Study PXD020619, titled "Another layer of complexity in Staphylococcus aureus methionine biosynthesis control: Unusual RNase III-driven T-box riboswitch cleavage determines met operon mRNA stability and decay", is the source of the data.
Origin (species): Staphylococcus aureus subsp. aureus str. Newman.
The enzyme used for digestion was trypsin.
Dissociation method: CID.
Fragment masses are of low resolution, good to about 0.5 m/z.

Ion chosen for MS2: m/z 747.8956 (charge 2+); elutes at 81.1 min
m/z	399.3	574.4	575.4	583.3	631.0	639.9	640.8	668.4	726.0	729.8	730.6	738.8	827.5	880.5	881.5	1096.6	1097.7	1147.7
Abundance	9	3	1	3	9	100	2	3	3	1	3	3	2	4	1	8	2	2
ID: TDLPSFR(+10)PGDTLR(+10) (0.90)
Modified residues: a heavy SILAC label on R7 and a heavy SILAC label on R13
Chemical formula: C52[13C]12H103N11[15N]8O21
Monoisotopic mass: 1493.7741 Da
Intensity explained: 90%
Cleavages seen: 4 of 12
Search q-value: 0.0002
Source protein: Large ribosomal subunit protein bL19 (rplS, A6QGE1)
Order not shown by the fragments: T1-D2, P4-R7, P8-D10, T11-R13
Peak identities:
y(3)	399.3
y(6)	668.4
y(10)++	583.3
y(11)++	639.9
b(7)	827.5
b(10)	1096.6
y(10)-H2O	1147.7
y(10)-H2O++	574.4
y(11)-H2O++	631.0
precursor-H2O++	738.8
b(10) M+1	1097.7